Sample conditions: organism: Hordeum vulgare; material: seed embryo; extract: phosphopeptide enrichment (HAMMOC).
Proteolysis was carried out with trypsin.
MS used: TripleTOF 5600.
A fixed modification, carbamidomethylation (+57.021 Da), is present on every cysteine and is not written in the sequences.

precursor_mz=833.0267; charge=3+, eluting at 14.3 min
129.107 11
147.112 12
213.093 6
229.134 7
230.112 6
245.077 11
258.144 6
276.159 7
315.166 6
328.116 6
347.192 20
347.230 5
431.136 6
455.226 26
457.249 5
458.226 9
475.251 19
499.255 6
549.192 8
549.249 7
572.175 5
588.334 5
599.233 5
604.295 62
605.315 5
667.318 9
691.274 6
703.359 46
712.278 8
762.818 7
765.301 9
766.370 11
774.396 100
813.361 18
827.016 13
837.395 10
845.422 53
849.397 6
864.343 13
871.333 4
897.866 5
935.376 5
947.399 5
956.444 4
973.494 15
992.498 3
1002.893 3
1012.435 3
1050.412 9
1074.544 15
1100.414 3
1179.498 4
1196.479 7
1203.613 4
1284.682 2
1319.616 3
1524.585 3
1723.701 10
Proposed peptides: {"KADS[Phospho]APDVADEDETQAAVEQAEK": "99%"}
Chemical formula: C98H158N27O47P | Theoretical neutral mass: 2496.0541 Da | Error: +1.7 ppm | Backbone bonds with an ion: 14 of 22 | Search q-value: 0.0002 | Order not fixed by the main ion series: K1-D3, S4-V8, E11-E13
Annotation:
147.112	y(1)
230.112	internal TQ
245.077	internal DE
258.144	y(2)-H2O
276.159	y(2)
315.166	b(3)
347.192	y(3)
455.226	b(5)-H3PO4
457.249	y(4)-H2O
458.226	y(4)-NH3
475.251	y(4)
604.295	y(5)
667.318	b(7)-H3PO4
703.359	y(6)
712.278	b(13)++
766.370	b(8)-H3PO4
774.396	y(7)
813.361	b(16)-H3PO4++
827.016	precursor-H2O+++
837.395	b(9)-H3PO4
845.422	y(8)
864.343	b(8)
897.866	b(17)++
935.376	b(9)
947.399	b(18)++
973.494	y(9)
1002.893	b(19)-H2O++
1050.412	b(10)
1074.544	y(10)
1524.585	b(14)
1723.701	b(16)